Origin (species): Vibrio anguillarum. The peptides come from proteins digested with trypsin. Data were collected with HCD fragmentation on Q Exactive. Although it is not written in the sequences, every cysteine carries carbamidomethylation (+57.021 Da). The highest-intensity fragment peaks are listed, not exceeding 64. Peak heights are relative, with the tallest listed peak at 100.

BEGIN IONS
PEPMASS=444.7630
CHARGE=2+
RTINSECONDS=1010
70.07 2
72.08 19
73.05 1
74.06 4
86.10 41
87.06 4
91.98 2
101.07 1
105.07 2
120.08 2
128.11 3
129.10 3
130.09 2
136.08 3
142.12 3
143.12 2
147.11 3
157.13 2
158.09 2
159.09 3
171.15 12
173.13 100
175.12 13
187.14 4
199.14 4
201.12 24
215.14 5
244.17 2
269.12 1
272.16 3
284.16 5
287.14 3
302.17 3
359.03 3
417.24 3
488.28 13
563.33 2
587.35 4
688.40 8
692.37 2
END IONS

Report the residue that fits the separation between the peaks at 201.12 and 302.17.
Delta = 101.05; match: threonine (T) (residue mass 101.05).

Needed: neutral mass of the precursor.
(m/z − 1.00728) × 2 = 887.511 Da.

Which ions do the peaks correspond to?
imm V 72.08, imm T 74.06, imm L/I 86.10, y1-NH3 158.09, a2 173.13, y1 175.12, int. IT-CO 187.14, b2 201.12, int. IT 215.14, int. TVA 272.16, b3-H2O 284.16, y2-NH3 287.14, b3 302.17, y3 417.24, y4 488.28, y5 587.35, y6 688.40

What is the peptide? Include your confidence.
- SITVAIER (99%)

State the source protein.
Small ribosomal subunit protein uS17 (rpsQ, A0A191W6L4), residues 20 to 27.

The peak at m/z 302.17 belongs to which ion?
m/z 302.17 is b3: the first 3 residues (SIT), charge 1+.

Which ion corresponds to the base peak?
The peak at m/z 173.13 is the ion a2, which here means the first 2 residues (SI), charge 1+, minus CO.